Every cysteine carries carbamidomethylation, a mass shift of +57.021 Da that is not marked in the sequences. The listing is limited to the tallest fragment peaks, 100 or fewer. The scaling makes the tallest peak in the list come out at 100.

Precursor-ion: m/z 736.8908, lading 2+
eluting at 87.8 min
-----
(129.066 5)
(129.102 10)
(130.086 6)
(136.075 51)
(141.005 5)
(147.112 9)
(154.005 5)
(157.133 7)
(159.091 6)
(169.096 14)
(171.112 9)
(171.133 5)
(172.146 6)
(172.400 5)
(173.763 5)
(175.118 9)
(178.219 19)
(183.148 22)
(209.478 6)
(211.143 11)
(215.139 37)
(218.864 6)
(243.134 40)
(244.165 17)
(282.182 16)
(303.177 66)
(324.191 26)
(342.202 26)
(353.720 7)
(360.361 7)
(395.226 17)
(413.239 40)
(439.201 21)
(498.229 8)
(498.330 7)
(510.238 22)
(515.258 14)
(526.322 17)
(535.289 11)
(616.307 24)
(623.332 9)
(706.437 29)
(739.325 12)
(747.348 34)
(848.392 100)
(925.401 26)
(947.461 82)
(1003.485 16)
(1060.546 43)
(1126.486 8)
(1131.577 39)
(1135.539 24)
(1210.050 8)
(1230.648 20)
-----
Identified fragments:
171.112 int VA
175.118 y1
215.139 a2
243.134 b2
303.177 y2
324.191 b3-H2O
342.202 b3
395.226 b4-H2O
413.239 b4
498.229 y4-NH3
498.330 a5
515.258 y4
526.322 b5
616.307 y5
747.348 y6
848.392 y7
947.461 y8
1060.546 y9
1131.577 y10
1230.648 y11
Proposed sequence: EIVALVTMTPDQR
Estimated confidence: 0.99
Modified residues: none
Formula: C63H109N17O21S
Mass error: -2.3 ppm
Intensity explained: 60%
Backbone bonds with an ion: 10 of 12
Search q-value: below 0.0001
Source protein: Unconventional myosin-VIIa (MYO7A, Q13402)
Species: Homo sapiens
Order taken from the database: E1-I2, P10-D11

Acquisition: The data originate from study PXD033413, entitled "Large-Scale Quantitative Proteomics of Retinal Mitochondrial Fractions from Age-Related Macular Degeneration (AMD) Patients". The sample originates from Homo sapiens. Conditions of this sample: material: retinal pigment epithelium, organelle-enriched fraction; clinical group: early AMD (Minnesota Grading System stage 2). Enzymatic digestion was performed using trypsin. The instrument used was Orbitrap Fusion Lumos.